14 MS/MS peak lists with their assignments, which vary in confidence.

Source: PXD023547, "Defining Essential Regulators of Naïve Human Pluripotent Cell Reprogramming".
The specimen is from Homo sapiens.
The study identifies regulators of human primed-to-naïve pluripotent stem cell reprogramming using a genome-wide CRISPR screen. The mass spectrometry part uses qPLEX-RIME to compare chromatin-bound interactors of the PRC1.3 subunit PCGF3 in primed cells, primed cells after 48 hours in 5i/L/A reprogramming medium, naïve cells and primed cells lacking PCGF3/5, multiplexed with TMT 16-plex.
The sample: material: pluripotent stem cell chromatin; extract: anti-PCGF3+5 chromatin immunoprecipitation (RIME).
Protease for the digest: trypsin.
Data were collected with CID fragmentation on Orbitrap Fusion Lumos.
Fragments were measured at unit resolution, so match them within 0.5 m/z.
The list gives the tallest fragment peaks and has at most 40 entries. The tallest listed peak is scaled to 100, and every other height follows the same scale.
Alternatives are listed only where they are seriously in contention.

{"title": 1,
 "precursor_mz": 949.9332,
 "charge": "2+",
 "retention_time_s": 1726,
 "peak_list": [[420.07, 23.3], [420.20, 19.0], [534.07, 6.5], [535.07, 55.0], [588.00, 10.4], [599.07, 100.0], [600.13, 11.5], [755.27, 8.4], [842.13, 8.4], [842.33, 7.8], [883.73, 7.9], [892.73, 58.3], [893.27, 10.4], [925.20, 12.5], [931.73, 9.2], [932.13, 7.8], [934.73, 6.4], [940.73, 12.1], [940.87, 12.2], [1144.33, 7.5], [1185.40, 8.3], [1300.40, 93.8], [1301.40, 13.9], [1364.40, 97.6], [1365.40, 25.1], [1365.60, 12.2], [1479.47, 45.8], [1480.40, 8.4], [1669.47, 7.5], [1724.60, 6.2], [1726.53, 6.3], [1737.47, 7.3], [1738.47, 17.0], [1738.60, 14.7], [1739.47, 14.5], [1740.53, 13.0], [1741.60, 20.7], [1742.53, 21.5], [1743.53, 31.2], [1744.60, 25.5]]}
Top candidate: (tmtpro)-DDGYSTK(glut)DSYSSR [90%]
Modifications: a TMTpro tag on the N-terminus and glutarylation on K7 | Residues whose order the peaks leave open: G3-Y4, T6-K7, S9-S12
Peaks accounted for:
* 420.07 = b1
* 535.07 = b2
* 599.07 = y5
* 600.13 = y5 isotope
* 755.27 = b4
* 842.13 = b5
* 925.20 = b6-H2O
* 940.87 = precursor-H2O++
* 1144.33 = y9
* 1185.40 = b7
* 1300.40 = b8
* 1301.40 = b8 isotope
* 1364.40 = y11
* 1365.40 = y11 isotope
* 1479.47 = y12
* 1480.40 = y12 isotope
* 1724.60 = b12

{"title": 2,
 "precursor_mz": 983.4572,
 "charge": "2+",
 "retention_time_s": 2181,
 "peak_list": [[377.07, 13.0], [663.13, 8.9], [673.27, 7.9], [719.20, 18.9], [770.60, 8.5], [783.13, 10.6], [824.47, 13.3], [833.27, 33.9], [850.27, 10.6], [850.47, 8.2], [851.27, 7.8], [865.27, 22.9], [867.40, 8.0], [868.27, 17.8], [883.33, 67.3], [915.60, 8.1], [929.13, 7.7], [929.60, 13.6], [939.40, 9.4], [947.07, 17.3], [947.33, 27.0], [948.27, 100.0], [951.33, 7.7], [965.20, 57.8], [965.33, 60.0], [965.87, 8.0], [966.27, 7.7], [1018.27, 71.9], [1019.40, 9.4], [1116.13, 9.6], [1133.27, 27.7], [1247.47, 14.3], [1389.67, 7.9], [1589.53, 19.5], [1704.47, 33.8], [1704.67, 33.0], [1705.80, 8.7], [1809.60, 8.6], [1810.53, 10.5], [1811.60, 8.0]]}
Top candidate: (tmtpro)-GGGGGQDN(deam)GLEGLGN(deam)DSR [80%]; alternatively anything else [20%]
Peaks accounted for:
* 377.07 = y3
* 719.20 = y7
* 833.27 = b7
* 948.27 = b8
* 1018.27 = y10
* 1019.40 = y10 isotope
* 1133.27 = y11
* 1247.47 = b11
* 1389.67 = a13
* 1589.53 = b15
* 1704.47 = b16

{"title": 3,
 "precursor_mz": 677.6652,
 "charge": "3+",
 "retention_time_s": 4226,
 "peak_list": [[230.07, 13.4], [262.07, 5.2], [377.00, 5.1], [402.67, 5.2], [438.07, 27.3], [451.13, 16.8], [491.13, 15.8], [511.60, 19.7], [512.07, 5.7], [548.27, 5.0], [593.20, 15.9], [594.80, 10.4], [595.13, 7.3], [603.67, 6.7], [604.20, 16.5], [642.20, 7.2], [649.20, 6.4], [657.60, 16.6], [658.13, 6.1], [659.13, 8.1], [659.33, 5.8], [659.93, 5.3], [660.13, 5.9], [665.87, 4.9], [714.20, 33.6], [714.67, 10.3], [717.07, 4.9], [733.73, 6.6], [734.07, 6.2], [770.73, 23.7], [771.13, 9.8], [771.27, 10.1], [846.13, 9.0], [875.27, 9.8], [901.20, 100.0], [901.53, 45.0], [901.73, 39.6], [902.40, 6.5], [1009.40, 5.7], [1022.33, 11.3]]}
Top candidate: (tmtpro)-EQQNAFYEILNM(ox)PN [90%]
Modifications: a TMTpro tag on the N-terminus and oxidation on M12 | Protein's organism: Staphylococcus aureus | Residues whose order the peaks leave open: E1-A5, P13-N14
Peaks accounted for:
* 230.07 = y2
* 377.00 = y3
* 491.13 = y4
* 593.20 = b7++
* 604.20 = y5
* 657.60 = b8++
* 714.20 = b9++
* 717.07 = y6
* 770.73 = b10++
* 846.13 = y7
* 875.27 = b5
* 901.20 = b12++
* 1009.40 = y8
* 1022.33 = b6

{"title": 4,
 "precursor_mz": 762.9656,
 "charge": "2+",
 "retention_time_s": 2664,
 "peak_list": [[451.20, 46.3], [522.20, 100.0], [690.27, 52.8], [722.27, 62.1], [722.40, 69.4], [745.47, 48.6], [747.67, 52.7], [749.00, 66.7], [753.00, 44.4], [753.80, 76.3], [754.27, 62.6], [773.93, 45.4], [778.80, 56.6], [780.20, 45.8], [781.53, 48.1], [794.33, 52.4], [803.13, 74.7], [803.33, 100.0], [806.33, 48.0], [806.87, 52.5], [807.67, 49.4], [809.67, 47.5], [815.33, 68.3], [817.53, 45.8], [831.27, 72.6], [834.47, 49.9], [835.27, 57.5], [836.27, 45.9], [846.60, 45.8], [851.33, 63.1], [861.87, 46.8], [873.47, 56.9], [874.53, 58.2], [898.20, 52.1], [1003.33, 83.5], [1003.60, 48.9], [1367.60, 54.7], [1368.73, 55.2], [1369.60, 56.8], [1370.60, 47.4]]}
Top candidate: (tmtpro)-SANLLAEAK(tmtpro) [98%]
Modifications: a TMTpro tag on the N-terminus and a TMTpro tag on K9 | Protein's organism: Staphylococcus aureus | Residues whose order the peaks leave open: S1-L4
Peaks accounted for:
* 451.20 = y1
* 522.20 = y2
* 690.27 = b4
* 722.40 = y4
* 753.80 = precursor-H2O++
* 803.33 = b5
* 835.27 = y5
* 874.53 = b6
* 1003.33 = b7

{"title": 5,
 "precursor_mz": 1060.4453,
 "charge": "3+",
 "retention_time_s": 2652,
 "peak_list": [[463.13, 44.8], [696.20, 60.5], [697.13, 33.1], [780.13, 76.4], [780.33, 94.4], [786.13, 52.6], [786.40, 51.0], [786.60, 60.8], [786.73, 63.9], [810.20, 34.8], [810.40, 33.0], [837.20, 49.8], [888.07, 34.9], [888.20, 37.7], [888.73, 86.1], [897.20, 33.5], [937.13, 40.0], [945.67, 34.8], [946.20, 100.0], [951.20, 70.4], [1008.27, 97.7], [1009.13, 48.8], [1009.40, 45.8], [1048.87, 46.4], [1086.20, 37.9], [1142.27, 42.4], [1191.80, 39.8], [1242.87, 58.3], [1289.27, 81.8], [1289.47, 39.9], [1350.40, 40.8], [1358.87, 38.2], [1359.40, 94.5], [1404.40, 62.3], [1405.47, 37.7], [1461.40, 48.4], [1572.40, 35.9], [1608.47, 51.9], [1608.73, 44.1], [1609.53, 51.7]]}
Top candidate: (tmtpro)-GGGGYGGSGDGYN(deam)GFGNDGGYGGGGPGYSGGSR [60%]; alternatively (tmtpro)-GGGGYGGSGDGYNGFGN(deam)DGGYGGGGPGYSGGSR [10%]; alternatively anything else [30%]
Peaks accounted for (first sequence):
* 463.13 = y5
* 696.20 = b5
* 697.13 = b5 isotope
* 780.33 = y8
* 786.73 = y18++
* 810.20 = b7
* 837.20 = y9
* 888.73 = y20++
* 897.20 = b8
* 946.20 = y21++
* 951.20 = y11
* 1008.27 = y12
* 1009.13 = y12 isotope
* 1086.20 = b21++
* 1142.27 = y25++
* 1242.87 = y28++
* 1289.27 = b12
* 1359.40 = b28++
* 1404.40 = b13
* 1405.47 = b13 isotope
* 1461.40 = b14
* 1608.47 = b15

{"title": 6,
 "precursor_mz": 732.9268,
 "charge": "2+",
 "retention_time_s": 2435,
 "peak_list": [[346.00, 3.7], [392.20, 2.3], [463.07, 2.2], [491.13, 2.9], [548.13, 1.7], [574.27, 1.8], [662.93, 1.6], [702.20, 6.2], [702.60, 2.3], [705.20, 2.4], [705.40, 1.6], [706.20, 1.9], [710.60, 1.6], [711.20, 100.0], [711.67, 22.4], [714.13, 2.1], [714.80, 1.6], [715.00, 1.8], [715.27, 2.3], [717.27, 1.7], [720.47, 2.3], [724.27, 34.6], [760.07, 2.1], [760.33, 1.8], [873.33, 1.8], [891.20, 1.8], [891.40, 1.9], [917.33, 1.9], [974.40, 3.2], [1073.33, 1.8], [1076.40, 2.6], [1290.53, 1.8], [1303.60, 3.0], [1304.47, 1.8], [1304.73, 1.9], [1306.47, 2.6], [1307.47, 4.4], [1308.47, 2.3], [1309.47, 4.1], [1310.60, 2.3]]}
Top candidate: (tmtpro)-SISISVAR(cit)GGGR [35%]; alternatively anything else [65%]
Peaks accounted for:
* 346.00 = y4
* 392.20 = b1
* 705.20 = b4
* 760.07 = y8
* 891.40 = b6
* 1290.53 = b11

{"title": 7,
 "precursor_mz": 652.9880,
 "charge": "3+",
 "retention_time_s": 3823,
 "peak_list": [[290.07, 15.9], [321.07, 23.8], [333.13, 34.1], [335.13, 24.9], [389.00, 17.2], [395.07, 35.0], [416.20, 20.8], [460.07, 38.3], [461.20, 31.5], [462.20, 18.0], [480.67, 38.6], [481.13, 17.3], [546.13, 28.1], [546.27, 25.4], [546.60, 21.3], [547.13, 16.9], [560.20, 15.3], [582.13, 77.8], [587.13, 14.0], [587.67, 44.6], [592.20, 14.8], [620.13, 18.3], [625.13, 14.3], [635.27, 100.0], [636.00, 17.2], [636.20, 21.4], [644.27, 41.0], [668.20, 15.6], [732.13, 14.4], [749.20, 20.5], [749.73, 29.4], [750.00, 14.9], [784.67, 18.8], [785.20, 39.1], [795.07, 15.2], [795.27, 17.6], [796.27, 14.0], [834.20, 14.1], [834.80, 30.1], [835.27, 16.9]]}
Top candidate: (tmtpro)-PGAAMVEMADGYAVDR [85%]; alternatively anything else [15%]
Modifications: a TMTpro tag on the N-terminus | Protein's organism: Homo sapiens | Residues whose order the peaks leave open: P1-M8, D10-G11, D15-R16
Peaks accounted for:
* 290.07 = y2
* 460.07 = y4
* 546.13 = b8++
* 582.13 = b9++
* 668.20 = b11++
* 749.73 = y14++ or b12++
* 785.20 = b13++
* 795.27 = y7
* 834.80 = b14++

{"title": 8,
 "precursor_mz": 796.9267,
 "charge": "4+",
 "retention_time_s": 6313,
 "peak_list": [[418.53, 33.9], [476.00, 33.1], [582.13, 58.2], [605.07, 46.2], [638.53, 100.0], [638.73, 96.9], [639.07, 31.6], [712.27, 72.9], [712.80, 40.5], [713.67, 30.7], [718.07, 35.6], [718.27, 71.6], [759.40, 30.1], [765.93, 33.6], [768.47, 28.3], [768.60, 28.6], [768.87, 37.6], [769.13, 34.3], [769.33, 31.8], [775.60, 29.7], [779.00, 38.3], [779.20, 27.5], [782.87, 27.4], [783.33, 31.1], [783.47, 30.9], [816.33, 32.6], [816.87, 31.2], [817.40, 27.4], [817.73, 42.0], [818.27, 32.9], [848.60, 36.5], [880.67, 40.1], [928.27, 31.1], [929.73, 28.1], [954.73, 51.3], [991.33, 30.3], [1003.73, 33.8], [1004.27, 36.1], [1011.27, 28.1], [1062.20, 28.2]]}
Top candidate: (tmtpro)-DLGM(ox)VVDLIFLNTEVSLSQALEDVSR via the M+1 peak [90%]
Modifications: a TMTpro tag on the N-terminus and oxidation on M4 | Protein's organism: Homo sapiens | Residues whose order the peaks leave open: D1-L8, L11-L17, S18-A20, D23-R26
Peaks accounted for:
* 476.00 = y4
* 605.07 = y5
* 718.27 = y6
* 880.67 = y16++
* 954.73 = y17++
* 1004.27 = y9
* 1011.27 = y18++

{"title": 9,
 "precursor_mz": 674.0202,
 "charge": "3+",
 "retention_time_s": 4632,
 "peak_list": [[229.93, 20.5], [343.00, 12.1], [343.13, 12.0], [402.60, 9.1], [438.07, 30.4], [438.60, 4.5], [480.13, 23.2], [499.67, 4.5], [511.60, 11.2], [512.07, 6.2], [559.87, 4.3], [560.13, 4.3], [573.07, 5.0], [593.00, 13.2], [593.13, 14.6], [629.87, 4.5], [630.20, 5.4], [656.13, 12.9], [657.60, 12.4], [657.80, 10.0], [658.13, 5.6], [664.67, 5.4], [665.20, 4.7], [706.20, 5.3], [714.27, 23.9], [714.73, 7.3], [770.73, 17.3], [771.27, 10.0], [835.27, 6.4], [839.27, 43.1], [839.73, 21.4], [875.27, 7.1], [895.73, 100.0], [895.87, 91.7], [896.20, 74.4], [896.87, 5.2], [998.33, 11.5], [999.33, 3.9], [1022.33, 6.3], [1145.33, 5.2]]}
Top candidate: (tmtpro)-EQQNAFYEILHLPN [99%]
Modifications: a TMTpro tag on the N-terminus | Protein's organism: Staphylococcus aureus | Residues whose order the peaks leave open: E1-N4, P13-N14
Peaks accounted for:
* 229.93 = y2
* 343.00 = y3
* 402.60 = b4++
* 438.07 = b5++
* 480.13 = y4
* 499.67 = y8++
* 511.60 = b6++
* 573.07 = y9++
* 593.13 = y5
* 657.60 = b8++
* 706.20 = y6
* 714.27 = b9++
* 770.73 = b10++
* 835.27 = y7
* 839.27 = b11++
* 875.27 = b5
* 895.73 = b12++
* 998.33 = y8
* 999.33 = y8 isotope
* 1022.33 = b6
* 1145.33 = y9

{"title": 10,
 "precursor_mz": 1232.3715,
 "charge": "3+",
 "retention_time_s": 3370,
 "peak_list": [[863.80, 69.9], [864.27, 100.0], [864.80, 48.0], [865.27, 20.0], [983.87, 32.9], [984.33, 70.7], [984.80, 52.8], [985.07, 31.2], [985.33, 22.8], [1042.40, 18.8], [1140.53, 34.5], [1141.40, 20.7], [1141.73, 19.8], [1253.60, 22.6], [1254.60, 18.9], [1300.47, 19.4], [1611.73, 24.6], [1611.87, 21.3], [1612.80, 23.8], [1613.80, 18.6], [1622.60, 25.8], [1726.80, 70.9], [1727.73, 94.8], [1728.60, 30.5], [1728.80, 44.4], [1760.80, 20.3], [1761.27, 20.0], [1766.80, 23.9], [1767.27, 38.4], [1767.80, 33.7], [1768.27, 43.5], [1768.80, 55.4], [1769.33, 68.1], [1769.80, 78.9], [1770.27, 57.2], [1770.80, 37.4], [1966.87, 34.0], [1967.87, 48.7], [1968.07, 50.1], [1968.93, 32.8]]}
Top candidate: (tmtpro)-NGFIQSLK(tmtpro)DDPSQSTNVLGEAK(tmtpro)K(tmtpro) via the M+2 peak [35%]; alternatively (tmtpro)-NGFIQSLK(tmtpro)DDPSQSTN(deam)VLGEAK(tmtpro)K(tmtpro) via the M+1 peak [15%]; alternatively (tmtpro)-NGFIQSLK(tmtpro)DDPSQ(deam)STNVLGEAK(tmtpro)K(tmtpro) via the M+1 peak [5%]; alternatively anything else [45%]
Peaks accounted for (first sequence):
* 863.80 = b10++
* 864.27 = b5
* 984.33 = y13++
* 1140.53 = y5
* 1141.40 = y5 isotope
* 1253.60 = y6
* 1254.60 = y6 isotope
* 1611.73 = b9
* 1726.80 = b10
* 1966.87 = y13
* 1967.87 = y13 isotope

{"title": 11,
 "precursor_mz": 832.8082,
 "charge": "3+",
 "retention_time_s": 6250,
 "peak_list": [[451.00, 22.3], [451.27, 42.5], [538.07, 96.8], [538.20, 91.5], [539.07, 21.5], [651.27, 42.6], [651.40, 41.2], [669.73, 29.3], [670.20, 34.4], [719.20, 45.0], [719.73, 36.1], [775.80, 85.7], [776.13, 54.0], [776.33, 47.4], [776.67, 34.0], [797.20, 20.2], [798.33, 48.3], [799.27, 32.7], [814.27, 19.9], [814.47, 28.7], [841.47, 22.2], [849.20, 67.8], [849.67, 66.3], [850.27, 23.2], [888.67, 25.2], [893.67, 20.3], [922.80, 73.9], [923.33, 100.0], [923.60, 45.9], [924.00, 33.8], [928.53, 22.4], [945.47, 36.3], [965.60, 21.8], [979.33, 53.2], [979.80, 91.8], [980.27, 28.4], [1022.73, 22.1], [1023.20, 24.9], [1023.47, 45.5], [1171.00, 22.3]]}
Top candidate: (tmtpro)-DRLEIYEDVLFFLSK(tmtpro) via the M+1 peak [99%]
Modifications: a TMTpro tag on the N-terminus and a TMTpro tag on K15 | Protein's organism: Homo sapiens | Residues whose order the peaks leave open: D1-D8
Peaks accounted for:
* 451.27 = y1
* 538.20 = y2
* 539.07 = y2 isotope
* 651.27 = y3
* 670.20 = b8++
* 719.20 = b9++
* 775.80 = b10++
* 798.33 = y4
* 849.20 = b11++
* 923.33 = b12++
* 945.47 = y5
* 979.80 = b13++
* 1023.47 = b14++

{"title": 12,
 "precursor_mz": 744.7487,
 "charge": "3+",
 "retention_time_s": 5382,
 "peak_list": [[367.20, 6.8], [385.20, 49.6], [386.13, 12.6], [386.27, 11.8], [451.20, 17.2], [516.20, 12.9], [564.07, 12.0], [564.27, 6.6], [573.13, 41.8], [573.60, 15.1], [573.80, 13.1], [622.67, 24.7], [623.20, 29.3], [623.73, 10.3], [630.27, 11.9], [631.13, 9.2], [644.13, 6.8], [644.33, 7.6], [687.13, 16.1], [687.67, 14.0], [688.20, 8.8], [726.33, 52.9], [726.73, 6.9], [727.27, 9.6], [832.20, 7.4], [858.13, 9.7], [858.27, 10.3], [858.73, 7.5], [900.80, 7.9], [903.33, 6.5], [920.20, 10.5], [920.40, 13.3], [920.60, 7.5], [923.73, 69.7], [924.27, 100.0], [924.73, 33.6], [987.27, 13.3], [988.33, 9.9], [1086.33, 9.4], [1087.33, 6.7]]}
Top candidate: (tmtpro)-TLAEIAK(glut)VELDNMPLR via the M+1 peak [90%]
Modifications: a TMTpro tag on the N-terminus and glutarylation on K7 | Protein's organism: Homo sapiens | Residues whose order the peaks leave open: T1-I5, L10-D11, P14-R16
Peaks accounted for:
* 367.20 = y3-H2O
* 385.20 = y3
* 386.13 = y3 isotope
* 516.20 = y4
* 573.13 = b7++
* 623.20 = b8++
* 630.27 = y5
* 687.13 = b9++
* 832.20 = b5
* 858.27 = y7
* 858.73 = b12++
* 903.33 = b6
* 924.27 = b13++
* 987.27 = y8
* 988.33 = y8 isotope
* 1086.33 = y9
* 1087.33 = y9 isotope

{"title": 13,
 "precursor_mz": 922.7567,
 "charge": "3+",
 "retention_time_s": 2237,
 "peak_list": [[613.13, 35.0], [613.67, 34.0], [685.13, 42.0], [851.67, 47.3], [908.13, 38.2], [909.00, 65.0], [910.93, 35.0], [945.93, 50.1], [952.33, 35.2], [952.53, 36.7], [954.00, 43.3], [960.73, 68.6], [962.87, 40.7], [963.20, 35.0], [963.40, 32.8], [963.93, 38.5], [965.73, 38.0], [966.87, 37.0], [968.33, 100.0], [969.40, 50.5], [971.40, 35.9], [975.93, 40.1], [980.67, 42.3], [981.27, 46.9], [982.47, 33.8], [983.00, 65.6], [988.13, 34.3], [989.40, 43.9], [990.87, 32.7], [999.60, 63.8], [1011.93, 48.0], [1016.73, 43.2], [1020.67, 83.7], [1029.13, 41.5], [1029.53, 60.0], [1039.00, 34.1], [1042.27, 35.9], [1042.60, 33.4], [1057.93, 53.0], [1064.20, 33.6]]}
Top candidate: (tmtpro)-QDHPSS(-h2o)MGVYGQESGGFSGPGENR [20%]; alternatively (tmtpro)-QDHPS(-h2o)SMGVYGQESGGFSGPGENR [10%]; alternatively anything else [70%]
Peaks accounted for (first sequence):
* 952.53 = b16++

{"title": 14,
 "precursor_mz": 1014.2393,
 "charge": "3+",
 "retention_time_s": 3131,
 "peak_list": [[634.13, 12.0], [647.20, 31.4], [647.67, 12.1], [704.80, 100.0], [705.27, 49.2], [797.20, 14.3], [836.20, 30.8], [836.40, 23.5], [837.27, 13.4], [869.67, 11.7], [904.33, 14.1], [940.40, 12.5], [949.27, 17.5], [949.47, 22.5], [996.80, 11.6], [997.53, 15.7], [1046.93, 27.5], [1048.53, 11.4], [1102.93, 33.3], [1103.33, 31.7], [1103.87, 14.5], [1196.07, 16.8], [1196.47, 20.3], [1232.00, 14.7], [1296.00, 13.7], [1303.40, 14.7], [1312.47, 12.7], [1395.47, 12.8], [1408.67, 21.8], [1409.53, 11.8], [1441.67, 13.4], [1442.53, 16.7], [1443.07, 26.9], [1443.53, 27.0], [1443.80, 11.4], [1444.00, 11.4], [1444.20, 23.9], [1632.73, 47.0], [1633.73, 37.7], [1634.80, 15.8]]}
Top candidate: (tmtpro)-IQSLK(tmtpro)DDPSQSANVLGEAQK(tmtpro) [99%]
Modifications: a TMTpro tag on the N-terminus, a TMTpro tag on K5 and a TMTpro tag on K20 | Protein's organism: Staphylococcus aureus | Residues whose order the peaks leave open: Q2-D6, P8-S11, G16-A18
Peaks accounted for:
* 647.20 = b6++
* 704.80 = b7++
* 836.20 = y5
* 904.33 = b11++
* 940.40 = b12++
* 949.47 = y6
* 997.53 = b13++
* 1046.93 = b14++
* 1048.53 = y7
* 1102.93 = b15++
* 1232.00 = b18++
* 1296.00 = b19++
* 1312.47 = y19++
* 1408.67 = b7
* 1409.53 = b7 isotope
* 1632.73 = y13
* 1633.73 = y13 isotope